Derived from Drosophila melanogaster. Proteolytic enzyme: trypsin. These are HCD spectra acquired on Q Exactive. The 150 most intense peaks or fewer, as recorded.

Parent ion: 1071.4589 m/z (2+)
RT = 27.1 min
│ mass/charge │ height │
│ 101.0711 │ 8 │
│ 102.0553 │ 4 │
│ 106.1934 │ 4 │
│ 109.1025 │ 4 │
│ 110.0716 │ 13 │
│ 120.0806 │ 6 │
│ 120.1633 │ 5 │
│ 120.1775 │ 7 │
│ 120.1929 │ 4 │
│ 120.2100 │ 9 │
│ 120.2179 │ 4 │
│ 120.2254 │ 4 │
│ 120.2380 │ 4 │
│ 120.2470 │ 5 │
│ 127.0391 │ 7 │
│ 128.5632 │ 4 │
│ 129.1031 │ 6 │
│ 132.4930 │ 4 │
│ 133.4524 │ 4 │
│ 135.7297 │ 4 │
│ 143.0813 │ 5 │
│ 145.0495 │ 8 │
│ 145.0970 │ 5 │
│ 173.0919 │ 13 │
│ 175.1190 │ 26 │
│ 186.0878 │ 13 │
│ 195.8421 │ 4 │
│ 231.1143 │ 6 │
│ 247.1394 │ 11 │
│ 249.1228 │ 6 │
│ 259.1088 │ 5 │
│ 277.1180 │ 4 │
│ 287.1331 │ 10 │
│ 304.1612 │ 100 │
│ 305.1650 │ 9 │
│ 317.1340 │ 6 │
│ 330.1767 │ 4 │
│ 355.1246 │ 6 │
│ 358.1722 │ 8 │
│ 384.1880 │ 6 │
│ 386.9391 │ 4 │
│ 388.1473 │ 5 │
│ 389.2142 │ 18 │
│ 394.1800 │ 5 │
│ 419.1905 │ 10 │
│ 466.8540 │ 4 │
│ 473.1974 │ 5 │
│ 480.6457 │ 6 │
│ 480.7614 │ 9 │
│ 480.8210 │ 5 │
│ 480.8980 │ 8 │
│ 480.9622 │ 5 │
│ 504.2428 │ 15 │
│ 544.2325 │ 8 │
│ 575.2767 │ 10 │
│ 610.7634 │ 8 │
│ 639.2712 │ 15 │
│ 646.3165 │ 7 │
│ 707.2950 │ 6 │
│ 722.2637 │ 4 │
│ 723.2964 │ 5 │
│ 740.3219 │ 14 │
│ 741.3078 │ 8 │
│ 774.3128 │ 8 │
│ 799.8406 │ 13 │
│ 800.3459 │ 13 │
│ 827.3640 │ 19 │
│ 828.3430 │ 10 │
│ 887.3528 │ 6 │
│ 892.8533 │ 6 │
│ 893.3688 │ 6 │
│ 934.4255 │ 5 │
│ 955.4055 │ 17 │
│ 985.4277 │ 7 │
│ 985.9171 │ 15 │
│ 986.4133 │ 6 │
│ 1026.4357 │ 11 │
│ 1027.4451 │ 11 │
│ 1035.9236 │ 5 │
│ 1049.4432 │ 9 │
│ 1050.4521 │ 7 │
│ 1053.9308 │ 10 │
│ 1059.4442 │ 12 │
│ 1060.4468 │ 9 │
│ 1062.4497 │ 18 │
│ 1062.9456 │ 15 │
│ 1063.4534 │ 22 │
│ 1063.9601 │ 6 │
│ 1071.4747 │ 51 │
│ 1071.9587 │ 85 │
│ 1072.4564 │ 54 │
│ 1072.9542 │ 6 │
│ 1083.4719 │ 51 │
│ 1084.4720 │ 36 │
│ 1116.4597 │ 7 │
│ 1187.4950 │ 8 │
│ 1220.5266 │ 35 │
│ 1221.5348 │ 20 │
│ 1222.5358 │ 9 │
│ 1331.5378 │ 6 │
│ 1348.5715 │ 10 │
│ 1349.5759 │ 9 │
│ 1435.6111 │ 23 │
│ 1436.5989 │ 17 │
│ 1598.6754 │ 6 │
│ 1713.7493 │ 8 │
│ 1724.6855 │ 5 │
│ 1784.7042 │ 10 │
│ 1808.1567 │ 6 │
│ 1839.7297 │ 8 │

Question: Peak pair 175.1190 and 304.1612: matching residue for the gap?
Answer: Taking the difference yields 129.0422, in agreement with glutamate (E), residue mass 129.0426.

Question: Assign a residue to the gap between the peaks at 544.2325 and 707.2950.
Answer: The gap is 163.0625, which matches tyrosine (Y), residue mass 163.0633.

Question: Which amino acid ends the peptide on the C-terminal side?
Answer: Arginine, i.e. R.

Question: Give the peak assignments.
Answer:
y1+ +R: 175.1190
y2+ +E: 304.1612
y3+ +D: 419.1905
y5+ +GY: 639.2712
y6+ +T: 740.3219
y7+ +S: 827.3640
y8+ +Q: 955.4055
y9+ +A: 1026.4357
y10+ +G: 1083.4719
y11+ +H: 1220.5266
y11++: 610.7634
y12+ +Q: 1348.5715
y13+ +S: 1435.6111
y14+ +Y: 1598.6754
y14++: 799.8406
y16+ +AD: 1784.7042
y18++ +GQ: 985.4277
y19++ +T: 1035.9236
b2+ +AT: 173.0919
b4+ +GQ: 358.1722
b6+ +AD: 544.2325
b7+ +Y: 707.2950
b10+ +SQH: 1059.4442
b11+ +G: 1116.4597
b12+ +A: 1187.4950
y2-NH3+: 287.1331
y6-NH3+: 723.2964
y12-NH3+: 1331.5378
a2+: 145.0970
a4+: 330.1767
p-H2O++: 1062.4497
internal GQ: 186.0878
internal QHGA: 394.1800
immonium Q: 101.0711
immonium E: 102.0553
immonium H: 110.0716
y2+ 13C: 305.1650
y14++ 13C: 800.3459
y9+ 13C: 1027.4451
b10+ 13C: 1060.4468
p-H2O++ 13C: 1062.9456
p-H2O++ 13C2: 1063.4534
p-H2O++ 13C3: 1063.9601
y10+ 13C: 1084.4720
y11+ 13C: 1221.5348
y11+ 13C2: 1222.5358
y12+ 13C: 1349.5759

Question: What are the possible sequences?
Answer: ATGQADYSQHGAQSTGYDER
Assignment confidence: 0.99
Next best: n/a

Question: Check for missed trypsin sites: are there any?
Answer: The peptide contains none.

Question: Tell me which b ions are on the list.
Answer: b2, b4, b6, b7, b10, b11 and b12.